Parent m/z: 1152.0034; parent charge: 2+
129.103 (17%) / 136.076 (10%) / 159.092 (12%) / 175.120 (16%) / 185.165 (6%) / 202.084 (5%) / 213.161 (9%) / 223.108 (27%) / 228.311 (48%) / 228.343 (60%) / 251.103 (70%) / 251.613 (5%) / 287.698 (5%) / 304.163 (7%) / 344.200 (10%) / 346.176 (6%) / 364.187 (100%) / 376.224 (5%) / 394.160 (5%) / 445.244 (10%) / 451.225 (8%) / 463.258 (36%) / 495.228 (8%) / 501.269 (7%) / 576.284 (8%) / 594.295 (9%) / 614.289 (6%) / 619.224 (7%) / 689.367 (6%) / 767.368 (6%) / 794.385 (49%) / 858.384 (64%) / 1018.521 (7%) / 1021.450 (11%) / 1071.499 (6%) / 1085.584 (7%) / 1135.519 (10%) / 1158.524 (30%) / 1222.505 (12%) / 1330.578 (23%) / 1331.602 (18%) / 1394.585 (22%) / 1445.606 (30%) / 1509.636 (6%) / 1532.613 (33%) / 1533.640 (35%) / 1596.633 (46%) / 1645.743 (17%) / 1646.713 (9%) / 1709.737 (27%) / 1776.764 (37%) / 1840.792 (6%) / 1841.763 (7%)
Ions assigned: 136.076 immonium Y; 175.120 y1; 185.165 internal-LV-CO; 202.084 internal-SN; 213.161 internal-LV; 223.108 a2; 251.103 b2; 304.163 y2; 344.200 internal-LVM; 346.176 b3-H2O; 364.187 b3; 376.224 internal-YLV; 445.244 b4-H2O; 451.225 y3; 463.258 b4; 576.284 b5-H2O; 594.295 b5; 614.289 y4; 689.367 b6-H2O; 794.385 y6-CH4SO; 858.384 y6; 1021.450 y7; 1071.499 y8-CH4SO; 1158.524 y9-CH4SO; 1222.505 y9; 1330.578 y11-CH4SO; 1394.585 y11; 1445.606 b13; 1596.633 y13; 1709.737 y14; 1776.764 y15-CH4SO
Matches:
- SYLVMLSDGDSNYPM(ox)YFER - 0.99
Mods: oxidation on M15; Error: +0.0 ppm; Share of listed intensity explained: 68%; Protein's organism: Kingella kingae; Precursor neutral mass: 2301.992 Da; Stretches of unproven order: S1-Y2, S7-D8, G9-D10, S11-N12, P14-M15

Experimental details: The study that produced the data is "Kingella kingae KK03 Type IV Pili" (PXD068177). The biological material was derived from Kingella kingae PYKK081. Conditions of this sample: strain: KK03; genotype: wild type; material: purified type IV pili; medium: chocolate agar. Proteolysis: trypsin. Analysis was carried out on Orbitrap Exploris 480.